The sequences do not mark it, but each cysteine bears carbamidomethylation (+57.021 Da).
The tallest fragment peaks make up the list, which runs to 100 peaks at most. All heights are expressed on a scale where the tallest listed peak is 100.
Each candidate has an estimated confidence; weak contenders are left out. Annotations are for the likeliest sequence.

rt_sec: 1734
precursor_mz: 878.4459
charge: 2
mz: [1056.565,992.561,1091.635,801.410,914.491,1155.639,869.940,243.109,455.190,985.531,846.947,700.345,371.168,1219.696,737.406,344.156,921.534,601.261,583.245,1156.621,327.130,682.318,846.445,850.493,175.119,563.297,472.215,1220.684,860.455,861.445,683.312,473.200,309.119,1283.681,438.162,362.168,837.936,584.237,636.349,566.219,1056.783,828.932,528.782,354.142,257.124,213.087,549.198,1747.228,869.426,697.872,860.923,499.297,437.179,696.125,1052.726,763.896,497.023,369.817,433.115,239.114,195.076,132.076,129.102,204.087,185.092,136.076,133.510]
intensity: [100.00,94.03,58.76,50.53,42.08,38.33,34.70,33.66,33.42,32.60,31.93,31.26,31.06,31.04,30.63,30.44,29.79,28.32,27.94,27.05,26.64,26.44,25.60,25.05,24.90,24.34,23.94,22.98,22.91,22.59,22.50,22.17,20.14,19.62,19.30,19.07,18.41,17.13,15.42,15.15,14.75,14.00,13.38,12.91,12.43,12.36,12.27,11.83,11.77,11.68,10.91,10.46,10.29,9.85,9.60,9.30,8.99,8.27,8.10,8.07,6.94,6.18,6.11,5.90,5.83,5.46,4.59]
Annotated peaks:
* 175.12 = y1+
* 563.30 = y4+
* 700.35 = y5+
* 801.41 = y6+
* 914.49 = y7+
* 985.53 = y8+
* 1056.57 = y9+
* 528.78 = y9++
* 1155.64 = y10+
* 1283.68 = y11+
* 473.20 = b4+
* 601.26 = b5+
* 499.30 = y4-CH4SO+
* 737.41 = y6-CH4SO+
* 850.49 = y7-CH4SO+
* 921.53 = y8-CH4SO+
* 992.56 = y9-CH4SO+
* 1091.64 = y10-CH4SO+
* 1219.70 = y11-CH4SO+
* 697.87 = y12-NH3++
* 213.09 = b2-H2O+
* 327.13 = b3-H2O+
* 455.19 = b4-H2O+
* 583.25 = b5-H2O+
* 584.24 = b5-NH3+
* 682.32 = b6-H2O+
* 683.31 = b6-NH3+
* 846.45 = p-CH4SO++
* 869.43 = p-H2O++
* 869.94 = p-NH3++
* 239.11 = internal TH
* 243.11 = internal NQ
* 257.12 = internal QQ
* 344.16 = internal TNQ
* 371.17 = internal NQQ
* 472.22 = internal TNQQ
* 846.95 = p-CH4SO++ iso1
Best hit: ETNQQVAALTHQM(ox)IR
How sure: near certain, 99%
Monoisotopic mass: 1754.8734 Da | Backbone bonds with an ion: 9 of 14 | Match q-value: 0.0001 | Precursor neutral mass: 1754.877 Da

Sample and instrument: The protease used was trypsin. Fragmentation type: HCD.